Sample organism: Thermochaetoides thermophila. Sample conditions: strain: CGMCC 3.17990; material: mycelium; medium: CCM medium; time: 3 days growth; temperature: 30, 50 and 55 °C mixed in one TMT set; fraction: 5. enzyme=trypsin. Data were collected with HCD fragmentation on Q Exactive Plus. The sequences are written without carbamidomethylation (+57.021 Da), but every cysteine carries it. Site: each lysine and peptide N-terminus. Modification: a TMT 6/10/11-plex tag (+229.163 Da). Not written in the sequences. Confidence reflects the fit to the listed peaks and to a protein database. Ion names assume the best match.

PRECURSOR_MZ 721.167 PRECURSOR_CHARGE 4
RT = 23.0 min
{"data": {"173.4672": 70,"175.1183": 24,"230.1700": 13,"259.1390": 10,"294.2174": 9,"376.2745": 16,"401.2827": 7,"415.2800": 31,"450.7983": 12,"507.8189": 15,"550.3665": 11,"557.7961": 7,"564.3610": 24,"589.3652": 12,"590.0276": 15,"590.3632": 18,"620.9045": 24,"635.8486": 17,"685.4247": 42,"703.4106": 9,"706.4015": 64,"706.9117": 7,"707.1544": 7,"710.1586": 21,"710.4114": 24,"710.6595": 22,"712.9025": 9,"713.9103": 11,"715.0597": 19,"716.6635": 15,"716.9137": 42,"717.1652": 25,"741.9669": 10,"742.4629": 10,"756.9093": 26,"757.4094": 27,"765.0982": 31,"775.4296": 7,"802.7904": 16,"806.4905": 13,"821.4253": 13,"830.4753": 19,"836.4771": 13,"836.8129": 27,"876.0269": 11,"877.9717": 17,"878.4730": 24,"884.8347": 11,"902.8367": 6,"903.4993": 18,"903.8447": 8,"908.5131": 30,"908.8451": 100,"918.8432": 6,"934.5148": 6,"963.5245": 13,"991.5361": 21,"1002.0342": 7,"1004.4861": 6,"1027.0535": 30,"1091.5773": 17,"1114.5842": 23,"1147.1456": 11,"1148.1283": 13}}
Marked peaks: {"175.1183": "y1 +R", "589.3652": "y5", "775.4296": "y7 +GE", "1114.5842": "y10 +PNQ", "557.7961": "y10(2+)", "635.8486": "y11(2+) +R", "756.9093": "y13(2+) +LE", "821.4253": "y14(2+) +E", "877.9717": "y15(2+) +I", "934.5148": "y16(2+) +L", "991.5361": "y18(2+) +GG", "1027.0535": "y19(2+) +A", "1091.5773": "y20(2+) +E", "294.2174": "b1(2+) +K", "415.2800": "b3(2+) +LE", "450.7983": "b4(2+) +A", "507.8189": "b6(2+) +GG", "564.3610": "b7(2+) +L", "620.9045": "b8(2+) +I", "685.4247": "b9(2+) +E", "741.9669": "b10(2+) +L", "806.4905": "b11(2+) +E", "590.0276": "b12(3+) +R", "1147.1456": "b17(2+)", "765.0982": "b17(3+)", "802.7904": "b18(3+) +L", "836.4771": "b19(3+) +T", "259.1390": "y2-NH3", "876.0269": "b12-NH3(2+)", "716.6635": "precursor-H2O(4+)", "716.9137": "precursor-NH3(4+)", "230.1700": "whole tag", "590.3632": "b12(3+) iso1", "717.1652": "precursor-NH3(4+) iso1", "742.4629": "b10(2+) iso1", "757.4094": "y13(2+) iso1", "836.8129": "b19(3+) iso1", "878.4730": "y15(2+) iso1"}
Peptide call: KLEAGGLIELERPNQGELTVTR
Match probability: 0.99
Runners-up: none in contention
Modifications: only the fixed ones
Molecular formula: C120[13C]8H219N33[15N]2O39
Monoisotopic mass: 2880.6439 Da
Matched intensity: 57%
Cleavages seen: 16 of 21
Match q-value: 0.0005
Protein's organism: Chaetomium thermophilum
Residues whose order the peaks leave open: P13-Q15, G16-E17, V20-T21